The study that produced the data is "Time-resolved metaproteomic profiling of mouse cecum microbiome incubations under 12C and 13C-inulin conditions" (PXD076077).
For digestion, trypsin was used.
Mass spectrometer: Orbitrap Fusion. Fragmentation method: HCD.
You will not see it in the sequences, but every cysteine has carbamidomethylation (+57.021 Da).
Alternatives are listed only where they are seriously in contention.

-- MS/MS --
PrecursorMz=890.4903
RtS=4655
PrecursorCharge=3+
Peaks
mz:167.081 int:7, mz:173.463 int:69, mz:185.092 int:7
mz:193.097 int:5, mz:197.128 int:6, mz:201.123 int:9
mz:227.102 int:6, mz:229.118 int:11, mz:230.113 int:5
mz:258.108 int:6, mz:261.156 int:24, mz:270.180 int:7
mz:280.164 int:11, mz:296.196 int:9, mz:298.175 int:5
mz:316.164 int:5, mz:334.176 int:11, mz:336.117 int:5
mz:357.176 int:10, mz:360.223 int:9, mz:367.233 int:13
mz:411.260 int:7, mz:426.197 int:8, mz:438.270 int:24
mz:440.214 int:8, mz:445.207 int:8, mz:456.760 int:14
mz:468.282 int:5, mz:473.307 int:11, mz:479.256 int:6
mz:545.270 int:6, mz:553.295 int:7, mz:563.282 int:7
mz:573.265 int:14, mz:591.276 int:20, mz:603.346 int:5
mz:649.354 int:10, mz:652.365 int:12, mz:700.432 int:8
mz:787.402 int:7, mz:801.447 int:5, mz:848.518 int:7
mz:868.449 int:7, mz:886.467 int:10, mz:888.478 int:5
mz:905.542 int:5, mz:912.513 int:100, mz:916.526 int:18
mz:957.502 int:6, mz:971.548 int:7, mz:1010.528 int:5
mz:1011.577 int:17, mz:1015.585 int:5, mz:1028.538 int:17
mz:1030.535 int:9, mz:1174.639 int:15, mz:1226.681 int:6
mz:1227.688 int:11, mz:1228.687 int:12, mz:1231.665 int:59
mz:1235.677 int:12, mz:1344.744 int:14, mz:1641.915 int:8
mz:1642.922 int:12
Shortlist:
- VEQSFPVVAAPSILGYVPDQVLVGGK: 0.99
Modified residues: none
Elemental formula: C124H197N29O36
Calculated mass: 2668.4476 Da
Share of listed intensity explained: 71%
Bonds covered: 16 of 25
Precursor neutral mass: 2668.449 Da
Peaks accounted for: 261.156 = y3 +GGK, 360.223 = y4 +V, 473.307 = y5 +L, 700.432 = y7 +QV, 912.513 = y9 +PD, 456.760 = y9^2, 1011.577 = y10 +V, 1174.639 = y11 +Y, 1231.665 = y12 +G, 1344.744 = y13 +L, 1641.915 = y16 +PSI, 229.118 = b2 +VE, 357.176 = b3 +Q, 591.276 = b5 +SF, 787.402 = b7 +PV, 886.467 = b8 +V, 957.502 = b9 +A, 1028.538 = b10 +A, 426.197 = b4-18, 573.265 = b5-18, 868.449 = b8-18, 1010.528 = b10-18, 201.123 = a2, 563.282 = a5, 167.081 = internal PS-18, 185.092 = internal PS, 197.128 = internal PV, 230.113 = internal EQ-28, 258.108 = internal EQ, 270.180 = internal VVA, 280.164 = internal PSI-18, 296.196 = internal PVV, 298.175 = internal PSI, 334.176 = internal LGY, 367.233 = internal PVVA, 411.260 = internal PSIL, 438.270 = internal PVVAA, 440.214 = internal VPDQ, 468.282 = internal PSILG, 553.295 = internal PDQVL, 652.365 = internal PDQVLV, 1642.922 = y16 iso1